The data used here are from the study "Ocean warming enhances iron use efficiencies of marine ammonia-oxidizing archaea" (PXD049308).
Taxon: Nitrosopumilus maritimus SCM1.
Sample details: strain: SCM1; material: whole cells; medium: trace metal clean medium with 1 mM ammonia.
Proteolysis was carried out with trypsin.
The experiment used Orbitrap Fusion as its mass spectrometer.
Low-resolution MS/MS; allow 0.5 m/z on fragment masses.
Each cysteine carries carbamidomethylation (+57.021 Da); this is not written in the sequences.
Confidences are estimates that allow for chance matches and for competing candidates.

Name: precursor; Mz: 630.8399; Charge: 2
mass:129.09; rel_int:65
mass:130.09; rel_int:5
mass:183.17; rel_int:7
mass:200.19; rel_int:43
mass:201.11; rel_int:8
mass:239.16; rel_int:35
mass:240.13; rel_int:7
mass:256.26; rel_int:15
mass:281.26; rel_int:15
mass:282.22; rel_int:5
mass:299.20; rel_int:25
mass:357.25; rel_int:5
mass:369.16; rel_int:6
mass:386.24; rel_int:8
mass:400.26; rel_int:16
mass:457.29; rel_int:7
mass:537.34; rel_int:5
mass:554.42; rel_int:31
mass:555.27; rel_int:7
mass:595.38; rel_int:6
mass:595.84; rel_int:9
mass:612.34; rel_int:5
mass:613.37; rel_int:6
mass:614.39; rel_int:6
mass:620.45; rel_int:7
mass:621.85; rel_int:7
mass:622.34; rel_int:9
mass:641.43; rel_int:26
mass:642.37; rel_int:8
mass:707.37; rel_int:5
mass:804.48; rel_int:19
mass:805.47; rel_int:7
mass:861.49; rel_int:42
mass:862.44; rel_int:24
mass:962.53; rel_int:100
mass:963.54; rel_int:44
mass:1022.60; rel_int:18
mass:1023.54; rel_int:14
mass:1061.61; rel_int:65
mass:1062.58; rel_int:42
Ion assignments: b2-NH3+ = 183.17; b2+ = 200.19; b3-H2O+ = 281.26; b3+ = 299.20; y3-NH3+ = 369.16; y3+ = 386.24; b4+ = 400.26; y5-NH3+ = 537.34; y5+ = 554.42; y5+ M+1 = 555.27; y11++ = 595.38; b6+ = 620.45; precursor-H2O++ = 621.85; y6+ = 641.43; y6+ M+1 = 642.37; b7+ = 707.37; y7+ or b8+ = 804.48; y8+ = 861.49; y8+ M+1 = 862.44; y9+ = 962.53; y9+ M+1 = 963.54; y10+ = 1061.61; y10+ M+1 = 1062.58
Peptide candidates:
* AKVTGYSPAPNR (very strong)
PTMs: none | Chemical formula: C55H89N17O17 | Calculated monoisotopic mass: 1259.6622 Da | Error: +2.4 ppm | Intensity explained: 71% | Bonds covered: 7 of 11 | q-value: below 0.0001 | Measured neutral mass: 1259.665 Da | Order not shown by the fragments: G5-Y6, P8-A9, P10-R12